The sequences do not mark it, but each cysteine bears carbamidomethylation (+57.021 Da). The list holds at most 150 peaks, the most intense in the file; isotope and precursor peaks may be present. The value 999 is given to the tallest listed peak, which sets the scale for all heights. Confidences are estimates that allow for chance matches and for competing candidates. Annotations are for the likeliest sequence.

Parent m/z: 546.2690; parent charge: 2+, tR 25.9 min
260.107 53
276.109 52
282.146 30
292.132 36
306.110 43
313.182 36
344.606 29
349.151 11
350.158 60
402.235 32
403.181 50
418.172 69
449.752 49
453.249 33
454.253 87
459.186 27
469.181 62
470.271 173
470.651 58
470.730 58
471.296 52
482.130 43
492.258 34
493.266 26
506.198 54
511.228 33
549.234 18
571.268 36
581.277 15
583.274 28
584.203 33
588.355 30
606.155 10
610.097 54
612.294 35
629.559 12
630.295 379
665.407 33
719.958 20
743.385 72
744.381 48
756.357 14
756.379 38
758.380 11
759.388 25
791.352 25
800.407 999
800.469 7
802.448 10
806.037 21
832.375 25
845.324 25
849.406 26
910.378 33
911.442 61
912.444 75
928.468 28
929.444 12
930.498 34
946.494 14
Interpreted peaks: b2 at 292.132; b3 at 349.151; y4-NH3 at 453.249; y4 at 470.271; y5-H2O at 612.294; y5 at 630.295; y6 at 743.385; y6 13C at 744.381; y7 at 800.407; y8-NH3 at 911.442; y8 at 928.468
Interpretation: YQGICPPTR, almost certain, 99%
Modified residues: only the fixed ones | Bonds covered: 5 of 8 | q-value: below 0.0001 | Neutral mass: 1090.523 Da

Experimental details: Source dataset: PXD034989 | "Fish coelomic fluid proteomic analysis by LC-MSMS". Digested with trypsin. The data come from timsTOF Pro.